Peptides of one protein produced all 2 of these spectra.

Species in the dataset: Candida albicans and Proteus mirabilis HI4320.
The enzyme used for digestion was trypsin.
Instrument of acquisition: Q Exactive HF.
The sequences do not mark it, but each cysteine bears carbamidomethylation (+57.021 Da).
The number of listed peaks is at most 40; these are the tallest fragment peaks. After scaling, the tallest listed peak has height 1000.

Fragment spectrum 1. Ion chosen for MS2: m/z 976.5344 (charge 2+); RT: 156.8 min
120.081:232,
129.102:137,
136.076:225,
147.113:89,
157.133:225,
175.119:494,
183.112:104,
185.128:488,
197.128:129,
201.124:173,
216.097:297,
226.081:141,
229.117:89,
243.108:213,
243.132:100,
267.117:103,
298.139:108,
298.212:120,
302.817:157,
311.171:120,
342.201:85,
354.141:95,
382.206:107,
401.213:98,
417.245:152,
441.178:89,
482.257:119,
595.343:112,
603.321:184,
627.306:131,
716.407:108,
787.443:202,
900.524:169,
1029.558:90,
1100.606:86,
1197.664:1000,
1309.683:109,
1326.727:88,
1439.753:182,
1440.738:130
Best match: LALSQNQPAELALWLER (0.99)
Marked peaks:
a2: 157.13
y1: 175.12
int. LS-18: 183.11
b2: 185.13
int. LS: 201.12
int. SQ: 216.10
int. QN: 243.11
int. EL: 243.13
int. PAE: 298.14
b3: 298.21
y3: 417.25
int. PAELA: 482.26
int. PAELAL: 595.34
y4: 603.32
y5: 716.41
y6: 787.44
y7: 900.52
y8: 1029.56
y9: 1100.61
y10: 1197.66
y12: 1439.75

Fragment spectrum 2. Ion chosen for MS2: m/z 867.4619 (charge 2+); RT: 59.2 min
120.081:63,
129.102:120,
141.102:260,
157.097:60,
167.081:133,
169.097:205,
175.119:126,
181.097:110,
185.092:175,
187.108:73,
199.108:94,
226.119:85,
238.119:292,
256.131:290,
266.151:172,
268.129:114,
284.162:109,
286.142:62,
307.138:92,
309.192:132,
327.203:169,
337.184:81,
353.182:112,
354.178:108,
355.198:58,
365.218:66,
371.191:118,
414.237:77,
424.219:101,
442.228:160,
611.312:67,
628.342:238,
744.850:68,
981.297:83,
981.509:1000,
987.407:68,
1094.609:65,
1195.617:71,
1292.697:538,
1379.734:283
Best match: APSVSPTIPQQPEVQR (0.99)
Marked peaks:
a2: 141.10
int. PS-28: 157.10
int. PS-18: 167.08
b2: 169.10
y1: 175.12
int. PT-18: 181.10
int. PS: 185.09
int. SV: 187.11
int. PT: 199.11
int. PQ: 226.12
b3-18: 238.12
b3: 256.13
int. PSV-18: 266.15
int. SPT-18: 268.13
int. PSV: 284.16
int. SPT: 286.14
a4: 327.20
b4-18: 337.18
int. PQQ: 354.18
b4: 355.20
int. PSVS: 371.19
a5: 414.24
b5-18: 424.22
b5: 442.23
y5-17: 611.31
y5: 628.34
y8: 981.51
y9: 1094.61
y11: 1292.70
y12: 1379.73

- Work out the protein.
  peptidoglycan lytic exotransglycosylase (slt, B4EY49, Proteus mirabilis).

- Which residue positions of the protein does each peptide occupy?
  LALSQNQPAELALWLER (316-332), APSVSPTIPQQPEVQR (393-408).

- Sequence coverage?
  That is 33 of 639 residues, so 5%.